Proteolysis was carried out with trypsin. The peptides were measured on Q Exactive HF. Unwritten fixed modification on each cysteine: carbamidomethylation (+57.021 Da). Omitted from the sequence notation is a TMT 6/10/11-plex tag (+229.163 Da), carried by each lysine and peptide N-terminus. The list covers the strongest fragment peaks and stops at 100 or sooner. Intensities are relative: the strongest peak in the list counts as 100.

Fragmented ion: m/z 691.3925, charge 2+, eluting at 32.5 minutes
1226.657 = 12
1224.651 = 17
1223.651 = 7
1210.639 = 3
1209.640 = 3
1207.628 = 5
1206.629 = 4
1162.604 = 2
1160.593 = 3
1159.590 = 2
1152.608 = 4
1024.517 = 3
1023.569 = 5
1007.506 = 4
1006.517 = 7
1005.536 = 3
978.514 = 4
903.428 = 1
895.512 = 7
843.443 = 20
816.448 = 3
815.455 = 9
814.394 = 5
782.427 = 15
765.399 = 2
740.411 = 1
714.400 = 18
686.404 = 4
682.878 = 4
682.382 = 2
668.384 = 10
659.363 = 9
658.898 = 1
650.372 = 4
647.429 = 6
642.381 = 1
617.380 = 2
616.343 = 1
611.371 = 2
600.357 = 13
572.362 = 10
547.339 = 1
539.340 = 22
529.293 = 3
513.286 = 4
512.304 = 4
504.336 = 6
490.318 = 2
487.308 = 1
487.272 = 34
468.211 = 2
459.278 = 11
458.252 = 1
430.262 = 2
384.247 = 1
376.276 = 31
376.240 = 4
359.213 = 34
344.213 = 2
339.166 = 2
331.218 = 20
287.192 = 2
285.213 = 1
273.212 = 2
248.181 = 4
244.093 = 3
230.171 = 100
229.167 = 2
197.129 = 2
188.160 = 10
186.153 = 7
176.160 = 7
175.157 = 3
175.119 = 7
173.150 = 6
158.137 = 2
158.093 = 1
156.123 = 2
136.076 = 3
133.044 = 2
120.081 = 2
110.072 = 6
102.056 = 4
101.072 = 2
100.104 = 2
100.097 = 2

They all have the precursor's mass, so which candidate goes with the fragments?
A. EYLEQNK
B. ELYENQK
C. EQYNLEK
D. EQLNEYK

The answer is EQLNEYK, option D. Per candidate, the matched b and y ions number 5 for A, 5 for B, 6 for C and 11 for D.

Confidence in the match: 99%
Identified fragments:
376.276  y1
539.340  y2
668.384  y3
782.427  y4
895.512  y5
1023.569  y6
359.213  b1
487.272  b2
600.357  b3
714.400  b4
843.443  b5
650.372  y3-H2O
765.399  y4-NH3
331.218  a1
459.278  a2
572.362  a3
686.404  a4
682.382  precursor-H2O++
682.878  precursor-NH3++
244.093  internal-NE
101.072  imm(Q)
102.056  imm(E)
136.076  imm(Y)
230.171  intact tag